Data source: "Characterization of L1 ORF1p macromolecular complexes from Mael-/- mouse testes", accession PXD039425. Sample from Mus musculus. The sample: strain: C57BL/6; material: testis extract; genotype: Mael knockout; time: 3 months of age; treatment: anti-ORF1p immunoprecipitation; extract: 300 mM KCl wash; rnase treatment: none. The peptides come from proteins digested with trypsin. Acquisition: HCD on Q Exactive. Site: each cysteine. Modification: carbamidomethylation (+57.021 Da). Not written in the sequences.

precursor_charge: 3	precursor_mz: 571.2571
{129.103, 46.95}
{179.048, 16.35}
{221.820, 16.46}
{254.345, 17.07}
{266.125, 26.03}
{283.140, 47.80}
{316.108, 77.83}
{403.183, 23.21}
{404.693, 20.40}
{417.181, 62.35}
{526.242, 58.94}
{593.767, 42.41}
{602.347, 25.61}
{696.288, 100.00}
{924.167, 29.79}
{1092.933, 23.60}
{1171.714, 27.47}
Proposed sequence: HQEETAHAPGQPLHC
Match confidence: 99%
Formula: C71H106N24O24S; Monoisotopic mass: 1710.7533 Da; Share of listed intensity explained: 53%; Bonds covered: 6 of 14; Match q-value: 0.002; Measured neutral mass: 1710.749 Da; Specificity: one end was not made by the enzyme; Order not shown by the fragments: H1-Q2, E3-H7, P9-Q11, P12-L13
Matched peaks: y2 at 316.108, b7^2 at 417.181, y4 at 526.242, internal-PGQ at 283.140, b11^2 at 593.767, b2 at 266.125, y7^2 at 404.693, y1 at 179.048